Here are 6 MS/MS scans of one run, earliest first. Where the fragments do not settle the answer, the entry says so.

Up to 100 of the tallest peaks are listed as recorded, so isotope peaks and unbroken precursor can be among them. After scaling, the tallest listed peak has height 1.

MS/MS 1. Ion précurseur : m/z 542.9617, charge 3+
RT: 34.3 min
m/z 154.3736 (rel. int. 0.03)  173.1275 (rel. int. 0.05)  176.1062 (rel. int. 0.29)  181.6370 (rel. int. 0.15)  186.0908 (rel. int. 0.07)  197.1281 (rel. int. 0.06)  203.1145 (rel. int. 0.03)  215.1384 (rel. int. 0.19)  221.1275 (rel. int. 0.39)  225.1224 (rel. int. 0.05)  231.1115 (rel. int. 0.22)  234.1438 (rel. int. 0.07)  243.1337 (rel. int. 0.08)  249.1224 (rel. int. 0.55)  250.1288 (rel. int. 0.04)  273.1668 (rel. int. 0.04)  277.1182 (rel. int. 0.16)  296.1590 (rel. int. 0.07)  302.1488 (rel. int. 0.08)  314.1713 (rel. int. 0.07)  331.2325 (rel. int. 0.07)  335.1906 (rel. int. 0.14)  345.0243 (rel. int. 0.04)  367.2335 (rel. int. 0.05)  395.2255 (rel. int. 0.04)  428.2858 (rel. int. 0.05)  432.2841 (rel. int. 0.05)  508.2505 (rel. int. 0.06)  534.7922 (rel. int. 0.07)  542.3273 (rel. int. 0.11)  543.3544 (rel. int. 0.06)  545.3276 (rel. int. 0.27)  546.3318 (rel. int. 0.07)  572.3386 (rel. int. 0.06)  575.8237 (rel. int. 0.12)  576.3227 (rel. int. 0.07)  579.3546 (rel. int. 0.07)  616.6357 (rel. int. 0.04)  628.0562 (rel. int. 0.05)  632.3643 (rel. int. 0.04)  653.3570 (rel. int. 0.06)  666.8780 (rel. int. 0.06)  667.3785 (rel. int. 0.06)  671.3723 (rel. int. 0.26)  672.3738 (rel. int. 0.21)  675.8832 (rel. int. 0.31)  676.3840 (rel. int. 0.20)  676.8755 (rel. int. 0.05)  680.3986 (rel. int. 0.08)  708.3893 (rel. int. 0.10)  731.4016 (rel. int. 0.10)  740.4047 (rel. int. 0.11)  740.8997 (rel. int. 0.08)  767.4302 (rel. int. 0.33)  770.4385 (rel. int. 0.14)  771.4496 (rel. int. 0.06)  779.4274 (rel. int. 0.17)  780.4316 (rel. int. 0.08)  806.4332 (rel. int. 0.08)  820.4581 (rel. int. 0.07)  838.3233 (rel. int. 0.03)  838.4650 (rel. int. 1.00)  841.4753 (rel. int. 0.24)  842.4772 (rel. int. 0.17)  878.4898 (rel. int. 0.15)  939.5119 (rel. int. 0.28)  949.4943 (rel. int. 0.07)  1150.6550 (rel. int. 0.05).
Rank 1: FESLSK[Carbamidomethyl]VAYPITSK, moderate, 75%
Annotated peaks: y2 at 234.1438 | a2 at 249.1224 | y5++ at 273.1668 | b2 at 277.1182 | y3 at 335.1906 | y5 at 545.3276 | y5 M+1 at 546.3318 | y10++ at 575.8237 | y10++ M+1 at 576.3227 | y11++ at 632.3643 | y12-H2O++ at 666.8780 | y12-H2O++ M+1 at 667.3785 | y12++ at 675.8832 | y12++ M+1 at 676.3840 | y6 at 708.3893 | y13-H2O++ at 731.4016 | y13++ at 740.4047 | y13++ M+1 at 740.8997 | y7 at 779.4274 | y7 M+1 at 780.4316 | y8 at 878.4898

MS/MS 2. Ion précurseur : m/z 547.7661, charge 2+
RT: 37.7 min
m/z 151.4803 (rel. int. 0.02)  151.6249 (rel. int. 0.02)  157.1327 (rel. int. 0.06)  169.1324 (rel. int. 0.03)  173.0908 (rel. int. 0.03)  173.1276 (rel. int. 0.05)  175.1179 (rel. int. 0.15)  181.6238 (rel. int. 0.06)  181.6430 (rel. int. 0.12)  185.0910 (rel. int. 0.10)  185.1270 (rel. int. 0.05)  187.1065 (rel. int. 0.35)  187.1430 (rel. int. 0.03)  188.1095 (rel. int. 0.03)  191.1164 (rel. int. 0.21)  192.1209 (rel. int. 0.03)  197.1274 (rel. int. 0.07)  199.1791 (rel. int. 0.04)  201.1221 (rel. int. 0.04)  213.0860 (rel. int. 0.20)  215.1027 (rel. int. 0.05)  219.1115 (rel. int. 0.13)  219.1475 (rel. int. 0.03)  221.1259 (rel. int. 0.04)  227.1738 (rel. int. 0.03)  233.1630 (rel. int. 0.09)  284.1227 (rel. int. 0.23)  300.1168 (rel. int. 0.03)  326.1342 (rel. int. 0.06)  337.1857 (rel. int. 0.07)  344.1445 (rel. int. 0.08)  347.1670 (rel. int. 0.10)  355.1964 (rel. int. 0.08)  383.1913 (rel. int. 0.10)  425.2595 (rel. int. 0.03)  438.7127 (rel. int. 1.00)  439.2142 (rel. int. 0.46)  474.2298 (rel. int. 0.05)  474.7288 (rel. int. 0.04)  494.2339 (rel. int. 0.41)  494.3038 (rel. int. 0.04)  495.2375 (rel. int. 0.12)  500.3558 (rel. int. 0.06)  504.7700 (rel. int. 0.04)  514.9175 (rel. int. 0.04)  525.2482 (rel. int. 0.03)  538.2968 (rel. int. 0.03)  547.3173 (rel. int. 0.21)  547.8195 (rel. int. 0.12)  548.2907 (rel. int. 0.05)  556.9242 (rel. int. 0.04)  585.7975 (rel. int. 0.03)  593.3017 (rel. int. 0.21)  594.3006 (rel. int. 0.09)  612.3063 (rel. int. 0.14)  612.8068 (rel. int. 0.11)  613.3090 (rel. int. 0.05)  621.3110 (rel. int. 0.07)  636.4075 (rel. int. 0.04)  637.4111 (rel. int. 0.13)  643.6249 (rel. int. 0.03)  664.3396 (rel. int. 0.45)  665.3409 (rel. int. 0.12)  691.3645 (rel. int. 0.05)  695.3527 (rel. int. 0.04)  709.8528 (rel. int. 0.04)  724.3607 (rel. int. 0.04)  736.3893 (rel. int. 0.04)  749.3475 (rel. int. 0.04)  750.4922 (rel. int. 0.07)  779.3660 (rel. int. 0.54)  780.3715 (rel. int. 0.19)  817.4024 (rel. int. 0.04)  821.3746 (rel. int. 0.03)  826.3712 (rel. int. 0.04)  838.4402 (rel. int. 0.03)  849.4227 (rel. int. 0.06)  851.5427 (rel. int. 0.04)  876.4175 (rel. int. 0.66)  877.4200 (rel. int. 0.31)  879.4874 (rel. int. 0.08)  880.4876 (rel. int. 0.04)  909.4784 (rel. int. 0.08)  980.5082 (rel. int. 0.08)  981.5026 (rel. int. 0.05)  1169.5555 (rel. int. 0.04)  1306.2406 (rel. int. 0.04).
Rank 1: FAPDAVFGDR, very high, 99%
Annotated peaks: y1 at 175.1179 | int. PD-CO at 185.0910 | a2 at 191.1164 | a2 M+1 at 192.1209 | int. PD at 213.0860 | b2 at 219.1115 | int. APD at 284.1227 | y3 at 347.1670 | int. PDAV at 383.1913 | y8++ at 438.7127 | y8++ M+1 at 439.2142 | y9++ at 474.2298 | y9++ M+1 at 474.7288 | y4 at 494.2339 | y4 M+1 at 495.2375 | y5 at 593.3017 | y5 M+1 at 594.3006 | y6 at 664.3396 | y6 M+1 at 665.3409 | y7 at 779.3660 | y7 M+1 at 780.3715 | y8 at 876.4175 | y8 M+1 at 877.4200

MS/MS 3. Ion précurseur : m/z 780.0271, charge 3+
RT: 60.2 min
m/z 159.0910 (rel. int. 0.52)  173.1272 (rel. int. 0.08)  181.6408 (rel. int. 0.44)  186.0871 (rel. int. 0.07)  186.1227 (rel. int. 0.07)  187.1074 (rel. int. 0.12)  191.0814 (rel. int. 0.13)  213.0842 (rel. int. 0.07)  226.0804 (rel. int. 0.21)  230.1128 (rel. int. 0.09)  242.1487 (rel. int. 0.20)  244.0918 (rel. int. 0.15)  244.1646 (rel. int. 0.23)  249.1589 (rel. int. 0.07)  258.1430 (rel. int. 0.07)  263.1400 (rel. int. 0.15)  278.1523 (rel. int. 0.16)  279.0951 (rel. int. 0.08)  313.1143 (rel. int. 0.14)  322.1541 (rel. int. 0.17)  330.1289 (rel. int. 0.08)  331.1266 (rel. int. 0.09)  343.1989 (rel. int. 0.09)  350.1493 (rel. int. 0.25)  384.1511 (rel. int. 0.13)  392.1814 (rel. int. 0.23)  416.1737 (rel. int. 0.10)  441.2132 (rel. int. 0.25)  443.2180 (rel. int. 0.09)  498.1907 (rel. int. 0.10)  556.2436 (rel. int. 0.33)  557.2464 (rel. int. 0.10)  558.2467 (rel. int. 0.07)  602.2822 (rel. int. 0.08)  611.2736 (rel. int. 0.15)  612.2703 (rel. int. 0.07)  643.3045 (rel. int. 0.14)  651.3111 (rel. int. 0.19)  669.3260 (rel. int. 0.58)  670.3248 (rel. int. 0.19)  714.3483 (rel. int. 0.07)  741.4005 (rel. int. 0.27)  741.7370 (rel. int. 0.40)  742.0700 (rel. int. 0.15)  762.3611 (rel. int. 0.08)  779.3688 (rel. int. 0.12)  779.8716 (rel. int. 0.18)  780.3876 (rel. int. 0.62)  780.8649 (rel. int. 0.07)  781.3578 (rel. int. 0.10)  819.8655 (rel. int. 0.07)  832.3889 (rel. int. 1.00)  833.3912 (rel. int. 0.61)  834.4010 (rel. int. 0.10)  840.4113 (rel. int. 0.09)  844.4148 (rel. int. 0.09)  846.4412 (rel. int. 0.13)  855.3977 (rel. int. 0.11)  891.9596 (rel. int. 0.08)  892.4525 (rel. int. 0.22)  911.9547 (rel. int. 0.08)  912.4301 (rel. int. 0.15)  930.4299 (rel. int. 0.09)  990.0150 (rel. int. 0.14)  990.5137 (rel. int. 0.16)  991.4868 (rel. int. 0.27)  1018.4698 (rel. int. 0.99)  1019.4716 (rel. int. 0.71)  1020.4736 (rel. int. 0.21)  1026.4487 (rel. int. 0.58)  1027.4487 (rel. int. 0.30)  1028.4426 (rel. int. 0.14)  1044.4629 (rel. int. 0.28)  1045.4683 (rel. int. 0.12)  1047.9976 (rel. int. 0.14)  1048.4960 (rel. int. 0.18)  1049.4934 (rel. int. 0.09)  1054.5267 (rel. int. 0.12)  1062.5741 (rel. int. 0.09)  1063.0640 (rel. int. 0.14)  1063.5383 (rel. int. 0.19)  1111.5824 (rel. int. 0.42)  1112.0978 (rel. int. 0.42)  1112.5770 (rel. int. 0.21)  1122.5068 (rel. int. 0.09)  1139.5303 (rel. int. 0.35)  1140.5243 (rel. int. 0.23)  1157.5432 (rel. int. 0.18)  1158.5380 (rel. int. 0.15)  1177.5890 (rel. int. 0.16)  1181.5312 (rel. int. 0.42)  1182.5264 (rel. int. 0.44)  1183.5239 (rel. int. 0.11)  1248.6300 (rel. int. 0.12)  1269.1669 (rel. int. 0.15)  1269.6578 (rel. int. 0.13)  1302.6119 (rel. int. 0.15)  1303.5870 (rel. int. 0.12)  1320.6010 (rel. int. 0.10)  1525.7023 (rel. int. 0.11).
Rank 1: ENSANLK[Carbamidomethyl]DDIYWYLDYMK, moderate, 70%
Annotated peaks: immonium W at 159.0910 | int. AN at 186.0871 | b2-H2O at 226.0804 | b2 at 244.0918 | y2 at 278.1523 | int. DY at 279.0951 | b3-H2O at 313.1143 | int. YW-CO at 322.1541 | b3 at 331.1266 | int. YW at 350.1493 | b4-H2O at 384.1511 | int. DIY at 392.1814 | y3 at 441.2132 | b5-H2O at 498.1907 | y4 at 556.2436 | y4 M+1 at 557.2464 | y4 M+2 at 558.2467 | b6-H2O at 611.2736 | y5-H2O at 651.3111 | y5 at 669.3260 | y5 M+1 at 670.3248 | y6 at 832.3889 | y6 M+1 at 833.3912 | y6 M+2 at 834.4010 | y12++ at 855.3977 | y7 at 1018.4698 | y7 M+1 at 1019.4716 | y7 M+2 at 1020.4736 | b9-H2O at 1026.4487 | b9-H2O M+1 at 1027.4487 | b9 at 1044.4629 | b9 M+1 at 1045.4683 | y16++ at 1047.9976 | y16++ M+1 at 1048.4960 | b10-H2O at 1139.5303 | b10-H2O M+1 at 1140.5243 | b10 at 1157.5432 | b10 M+1 at 1158.5380 | y8 at 1181.5312 | y8 M+1 at 1182.5264 | y8 M+2 at 1183.5239 | b11-H2O at 1302.6119 | b11-NH3 at 1303.5870 | b11 at 1320.6010

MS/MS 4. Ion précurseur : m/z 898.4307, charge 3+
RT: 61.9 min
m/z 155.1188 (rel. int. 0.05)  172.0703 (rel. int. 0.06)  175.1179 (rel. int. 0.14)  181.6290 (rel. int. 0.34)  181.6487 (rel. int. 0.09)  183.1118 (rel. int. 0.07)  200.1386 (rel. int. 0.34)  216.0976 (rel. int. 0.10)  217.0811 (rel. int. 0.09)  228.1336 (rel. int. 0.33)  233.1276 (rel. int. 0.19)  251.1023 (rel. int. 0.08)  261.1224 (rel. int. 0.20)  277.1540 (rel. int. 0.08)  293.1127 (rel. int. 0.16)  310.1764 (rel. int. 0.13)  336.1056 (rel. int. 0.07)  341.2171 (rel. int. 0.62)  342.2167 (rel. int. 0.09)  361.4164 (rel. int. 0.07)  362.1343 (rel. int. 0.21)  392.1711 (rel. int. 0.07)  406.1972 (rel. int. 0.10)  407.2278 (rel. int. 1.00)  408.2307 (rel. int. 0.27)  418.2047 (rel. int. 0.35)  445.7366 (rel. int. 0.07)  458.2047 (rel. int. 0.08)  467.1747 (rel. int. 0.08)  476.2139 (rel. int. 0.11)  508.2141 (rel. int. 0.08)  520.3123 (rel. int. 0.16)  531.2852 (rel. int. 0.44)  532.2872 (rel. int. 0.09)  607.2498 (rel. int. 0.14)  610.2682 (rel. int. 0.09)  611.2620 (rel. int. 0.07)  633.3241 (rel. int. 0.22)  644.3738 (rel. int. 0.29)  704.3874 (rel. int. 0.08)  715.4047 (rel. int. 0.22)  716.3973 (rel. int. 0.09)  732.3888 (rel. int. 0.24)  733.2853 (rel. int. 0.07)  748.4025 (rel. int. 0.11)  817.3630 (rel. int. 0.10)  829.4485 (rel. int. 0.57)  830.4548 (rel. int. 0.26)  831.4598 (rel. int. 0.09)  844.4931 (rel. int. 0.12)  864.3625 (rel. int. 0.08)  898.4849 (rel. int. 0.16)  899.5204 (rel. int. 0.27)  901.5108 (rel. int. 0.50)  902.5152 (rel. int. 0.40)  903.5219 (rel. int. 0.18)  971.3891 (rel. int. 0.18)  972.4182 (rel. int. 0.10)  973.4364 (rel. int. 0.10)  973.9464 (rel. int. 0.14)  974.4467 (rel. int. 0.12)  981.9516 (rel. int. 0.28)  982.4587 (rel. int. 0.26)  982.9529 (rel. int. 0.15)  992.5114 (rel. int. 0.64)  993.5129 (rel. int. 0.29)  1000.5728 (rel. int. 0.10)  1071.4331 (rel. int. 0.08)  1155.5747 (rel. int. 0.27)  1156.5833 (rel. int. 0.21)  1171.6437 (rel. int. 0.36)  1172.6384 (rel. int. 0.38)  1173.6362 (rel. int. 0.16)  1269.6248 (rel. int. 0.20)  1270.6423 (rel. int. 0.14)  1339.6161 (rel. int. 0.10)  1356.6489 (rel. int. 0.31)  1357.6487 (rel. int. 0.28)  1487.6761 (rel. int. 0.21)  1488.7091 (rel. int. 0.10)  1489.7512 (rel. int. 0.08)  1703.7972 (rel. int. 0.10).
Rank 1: DTYSSGSALGMM[Oxidation]FGVGNVGPNLLPYK picked at isotope +2, low, 55% or DTYSSGSALGM[Oxidation]MFGVGNVGPNLLPYK picked at isotope +2, very low, 35%
The fragments leave the site open.
Annotated peaks (top candidate): int. GSA at 216.0976 | b2 at 217.0811 | y2 at 310.1764 | int. GMM[Oxidation] at 336.1056 | int. NLL at 341.2171 | b3-H2O at 362.1343 | y3 at 407.2278 | y3 M+1 at 408.2307 | b4 at 467.1747 | y4 at 520.3123 | y7 at 844.4931 | b9-H2O at 864.3625 | y8 at 901.5108 | y8 M+1 at 902.5152 | y8 M+2 at 903.5219 | y9 at 1000.5728 | y11 at 1171.6437 | y11 M+1 at 1172.6384 | y11 M+2 at 1173.6362

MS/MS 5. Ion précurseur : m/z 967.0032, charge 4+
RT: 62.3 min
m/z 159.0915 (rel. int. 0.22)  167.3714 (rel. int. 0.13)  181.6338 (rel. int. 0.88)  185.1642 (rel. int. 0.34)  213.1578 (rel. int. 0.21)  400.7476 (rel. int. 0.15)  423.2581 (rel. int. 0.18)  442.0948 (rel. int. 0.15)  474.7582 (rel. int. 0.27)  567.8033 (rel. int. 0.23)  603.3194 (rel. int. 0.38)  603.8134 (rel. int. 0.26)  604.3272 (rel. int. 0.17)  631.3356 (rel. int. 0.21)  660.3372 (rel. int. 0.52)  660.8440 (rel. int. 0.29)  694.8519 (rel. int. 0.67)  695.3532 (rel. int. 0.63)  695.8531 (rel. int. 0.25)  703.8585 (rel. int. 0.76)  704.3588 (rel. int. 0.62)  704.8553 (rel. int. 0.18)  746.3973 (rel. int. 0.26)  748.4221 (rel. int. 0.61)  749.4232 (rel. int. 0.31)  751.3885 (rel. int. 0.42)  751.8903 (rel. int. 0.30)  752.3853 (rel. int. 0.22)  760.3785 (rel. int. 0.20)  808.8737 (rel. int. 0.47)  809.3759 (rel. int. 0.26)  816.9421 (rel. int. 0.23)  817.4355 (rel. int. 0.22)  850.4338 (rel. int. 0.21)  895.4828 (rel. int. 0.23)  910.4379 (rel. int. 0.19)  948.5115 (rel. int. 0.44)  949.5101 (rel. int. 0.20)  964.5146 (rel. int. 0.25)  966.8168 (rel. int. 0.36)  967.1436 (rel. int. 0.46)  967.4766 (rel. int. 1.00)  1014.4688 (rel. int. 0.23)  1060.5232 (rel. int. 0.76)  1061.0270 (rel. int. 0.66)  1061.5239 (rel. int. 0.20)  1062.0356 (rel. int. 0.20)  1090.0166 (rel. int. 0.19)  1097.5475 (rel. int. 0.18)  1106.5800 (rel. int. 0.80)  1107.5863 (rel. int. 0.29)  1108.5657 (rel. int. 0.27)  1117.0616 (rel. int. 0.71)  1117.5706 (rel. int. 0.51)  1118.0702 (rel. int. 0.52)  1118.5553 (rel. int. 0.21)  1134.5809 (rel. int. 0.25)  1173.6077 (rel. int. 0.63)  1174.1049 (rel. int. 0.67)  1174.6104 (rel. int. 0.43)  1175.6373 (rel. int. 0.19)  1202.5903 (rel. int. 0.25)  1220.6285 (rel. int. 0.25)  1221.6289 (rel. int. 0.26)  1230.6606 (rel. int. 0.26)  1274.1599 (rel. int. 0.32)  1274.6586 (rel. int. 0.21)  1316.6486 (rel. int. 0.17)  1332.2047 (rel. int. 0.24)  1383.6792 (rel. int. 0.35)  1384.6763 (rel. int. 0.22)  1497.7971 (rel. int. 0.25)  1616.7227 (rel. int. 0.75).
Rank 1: K[Carboxymethyl]PVDLHTVWANSIILSADVNHLYNPNFPEVYLK, very low, 35%
Annotated peaks: immonium W at 159.0915 | y3 at 423.2581 | b8++ at 474.7582 | b9++ at 567.8033 | b10++ at 603.3194 | b11++ at 660.3372 | b11++ M+1 at 660.8440 | b12-H2O++ at 694.8519 | b12-H2O++ M+1 at 695.3532 | b12-H2O++ M+2 at 695.8531 | b12++ at 703.8585 | b12++ M+1 at 704.3588 | b12++ M+2 at 704.8553 | y6 at 748.4221 | y6 M+1 at 749.4232 | b13-H2O++ at 751.3885 | b13-H2O++ M+1 at 751.8903 | b13-H2O++ M+2 at 752.3853 | b14++ at 816.9421 | y7 at 895.4828 | b8 at 948.5115 | b8 M+1 at 949.5101 | y18++ at 1060.5232 | y18++ M+1 at 1061.0270 | y18++ M+2 at 1061.5239 | y9 at 1106.5800 | y9 M+1 at 1107.5863 | y19-NH3++ at 1108.5657 | y19++ at 1117.0616 | y19++ M+1 at 1117.5706 | y19++ M+2 at 1118.0702 | b9 at 1134.5809 | y20++ at 1173.6077 | y20++ M+1 at 1174.1049 | y20++ M+2 at 1174.6104 | b31+++ at 1202.5903 | y10 at 1220.6285 | y21-NH3++ at 1221.6289 | y11 at 1383.6792 | y11 M+1 at 1384.6763

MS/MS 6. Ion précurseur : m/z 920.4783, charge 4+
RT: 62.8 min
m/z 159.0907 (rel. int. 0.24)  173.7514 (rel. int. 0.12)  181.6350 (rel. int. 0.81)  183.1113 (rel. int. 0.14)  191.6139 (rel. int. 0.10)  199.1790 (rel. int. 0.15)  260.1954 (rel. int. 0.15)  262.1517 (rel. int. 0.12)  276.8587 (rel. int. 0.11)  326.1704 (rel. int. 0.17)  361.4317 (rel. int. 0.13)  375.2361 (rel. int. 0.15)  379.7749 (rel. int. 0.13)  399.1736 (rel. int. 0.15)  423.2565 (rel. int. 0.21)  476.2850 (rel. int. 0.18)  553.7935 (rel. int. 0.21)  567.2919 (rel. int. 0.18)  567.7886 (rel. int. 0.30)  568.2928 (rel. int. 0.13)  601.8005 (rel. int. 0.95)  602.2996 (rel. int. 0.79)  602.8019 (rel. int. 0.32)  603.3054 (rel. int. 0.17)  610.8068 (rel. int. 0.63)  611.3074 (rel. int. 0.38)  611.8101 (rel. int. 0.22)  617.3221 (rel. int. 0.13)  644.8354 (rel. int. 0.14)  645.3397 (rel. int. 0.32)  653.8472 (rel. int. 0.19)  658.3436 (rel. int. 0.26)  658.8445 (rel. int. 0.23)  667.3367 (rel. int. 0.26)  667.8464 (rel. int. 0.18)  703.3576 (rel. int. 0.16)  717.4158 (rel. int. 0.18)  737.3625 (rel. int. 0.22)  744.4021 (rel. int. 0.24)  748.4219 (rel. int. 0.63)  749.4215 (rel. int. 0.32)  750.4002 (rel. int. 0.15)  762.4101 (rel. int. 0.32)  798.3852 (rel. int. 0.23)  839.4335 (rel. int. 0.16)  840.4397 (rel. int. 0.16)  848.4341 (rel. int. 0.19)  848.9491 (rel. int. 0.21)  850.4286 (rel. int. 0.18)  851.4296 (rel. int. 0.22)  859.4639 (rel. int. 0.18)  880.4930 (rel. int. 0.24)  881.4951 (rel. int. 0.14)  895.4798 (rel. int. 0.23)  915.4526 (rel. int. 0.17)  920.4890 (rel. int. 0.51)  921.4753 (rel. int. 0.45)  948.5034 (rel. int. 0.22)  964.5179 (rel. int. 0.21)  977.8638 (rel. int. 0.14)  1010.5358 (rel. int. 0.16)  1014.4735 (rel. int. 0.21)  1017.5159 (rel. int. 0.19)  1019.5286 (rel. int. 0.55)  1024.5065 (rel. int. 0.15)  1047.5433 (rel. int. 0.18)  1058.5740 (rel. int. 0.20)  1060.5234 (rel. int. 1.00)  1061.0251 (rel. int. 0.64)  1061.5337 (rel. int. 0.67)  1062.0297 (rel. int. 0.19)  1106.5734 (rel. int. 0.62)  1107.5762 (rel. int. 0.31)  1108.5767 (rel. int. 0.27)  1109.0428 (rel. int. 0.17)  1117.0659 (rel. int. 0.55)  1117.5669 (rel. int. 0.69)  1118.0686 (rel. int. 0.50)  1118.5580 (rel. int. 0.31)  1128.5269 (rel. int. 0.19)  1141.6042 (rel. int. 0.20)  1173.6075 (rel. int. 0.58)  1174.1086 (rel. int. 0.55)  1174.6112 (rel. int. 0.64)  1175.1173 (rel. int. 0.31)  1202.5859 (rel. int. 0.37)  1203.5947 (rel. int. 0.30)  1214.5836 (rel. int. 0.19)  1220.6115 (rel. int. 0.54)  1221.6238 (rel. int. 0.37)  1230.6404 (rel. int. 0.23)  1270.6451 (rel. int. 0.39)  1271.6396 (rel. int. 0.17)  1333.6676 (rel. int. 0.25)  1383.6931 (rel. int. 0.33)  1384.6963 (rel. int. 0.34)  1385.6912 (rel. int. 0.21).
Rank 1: PVDLHTVWANSIILSADVNHLYNPNFPEVYLK, high, 90%
Annotated peaks: immonium W at 159.0907 | y2 at 260.1954 | int. PEV at 326.1704 | y3 at 423.2565 | y9++ at 553.7935 | b10++ at 567.2919 | b11-H2O++ at 601.8005 | b11-H2O++ M+1 at 602.2996 | b11-H2O++ M+2 at 602.8019 | b11-H2O++ M+3 at 603.3054 | b11++ at 610.8068 | b11++ M+1 at 611.3074 | b11++ M+2 at 611.8101 | b6-H2O at 645.3397 | b12-H2O++ at 658.3436 | b12-H2O++ M+1 at 658.8445 | b12++ at 667.3367 | b7-H2O at 744.4021 | y6 at 748.4219 | y6 M+1 at 749.4215 | b7 at 762.4101 | b16++ at 859.4639 | y7 at 895.4798 | y15-NH3++ at 915.4526 | b8 at 948.5034 | b9 at 1019.5286 | y18++ at 1060.5234 | y18++ M+1 at 1061.0251 | y18++ M+2 at 1061.5337 | y18++ M+3 at 1062.0297 | y9 at 1106.5734 | y9 M+1 at 1107.5762 | y9 M+2 at 1108.5767 | y19++ at 1117.0659 | y19++ M+1 at 1117.5669 | y19++ M+2 at 1118.0686 | y20++ at 1173.6075 | y20++ M+1 at 1174.1086 | y20++ M+2 at 1174.6112 | y20++ M+3 at 1175.1173 | b11-H2O at 1202.5859 | b11-H2O M+1 at 1203.5947 | b11 at 1220.6115 | b11 M+1 at 1221.6238 | b12 at 1333.6676 | y11 at 1383.6931 | y11 M+1 at 1384.6963 | y11 M+2 at 1385.6912

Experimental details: In terms of species, the sample is from Saccharomyces cerevisiae. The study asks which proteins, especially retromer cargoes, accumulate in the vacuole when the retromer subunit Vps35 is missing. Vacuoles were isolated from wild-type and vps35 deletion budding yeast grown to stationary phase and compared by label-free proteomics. The sample: strain: BY4741; material: isolated vacuoles; genotype: vps35 deletion; time: stationary phase. Digestion: trypsin. Instrument: Orbitrap Eclipse; fragmentation: HCD.